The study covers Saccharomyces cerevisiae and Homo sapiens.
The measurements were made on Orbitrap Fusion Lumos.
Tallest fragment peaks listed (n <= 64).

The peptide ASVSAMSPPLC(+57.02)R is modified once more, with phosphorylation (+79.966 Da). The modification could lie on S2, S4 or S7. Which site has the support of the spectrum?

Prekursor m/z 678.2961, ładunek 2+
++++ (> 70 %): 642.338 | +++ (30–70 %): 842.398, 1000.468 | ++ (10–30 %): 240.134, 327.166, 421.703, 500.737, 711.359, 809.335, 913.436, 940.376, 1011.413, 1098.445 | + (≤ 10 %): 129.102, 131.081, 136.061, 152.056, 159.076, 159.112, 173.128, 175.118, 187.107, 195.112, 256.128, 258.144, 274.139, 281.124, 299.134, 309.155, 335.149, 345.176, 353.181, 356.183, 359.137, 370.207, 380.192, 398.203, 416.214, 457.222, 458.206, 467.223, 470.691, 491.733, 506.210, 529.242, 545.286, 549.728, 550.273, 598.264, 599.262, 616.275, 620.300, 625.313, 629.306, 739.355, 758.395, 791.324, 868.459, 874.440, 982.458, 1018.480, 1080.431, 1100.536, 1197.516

ASVSAMS(+79.97)PPLC(+57.02)R, with S7 as the site. The observation of y6 at 809.335, y7 at 940.376 and y8 at 1011.413 is consistent with S7 and inconsistent with S4. What is seen for y6 at 809.335, y7 at 940.376 and y9 at 1098.445 fits S7 and does not fit S2.

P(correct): 99%
What each peak is:
ion	m/z
y1	175.118
y2	335.149
y4	545.286
y5	642.338
y6	809.335
y7	940.376
y7^2+	470.691
y8	1011.413
y8^2+	506.210
y9	1098.445
y9^2+	549.728
y10	1197.516
y10^2+	599.262
b2	159.076
b3	258.144
b4	345.176
b5	416.214
y5-NH3	625.313
y6-H3PO4	711.359
y6-H2O	791.324
y6-H3PO4^2+	356.183
y7-H3PO4	842.398
y7-H3PO4^2+	421.703
y8-H3PO4	913.436
y8-H3PO4^2+	457.222
y9-H3PO4	1000.468
y9-H2O	1080.431
y9-H3PO4^2+	500.737
y10-H3PO4^2+	550.273
b3-H2O	240.134
b4-H2O	327.166
b5-H2O	398.203
b6-H2O	529.242
b7-H3PO4	616.275
a2	131.081
prec-H3PO4^2+	629.306
internal-SV-CO	159.112
internal-SV	187.107
internal-PP	195.112
internal-SVS-H2O	256.128
internal-SVS	274.139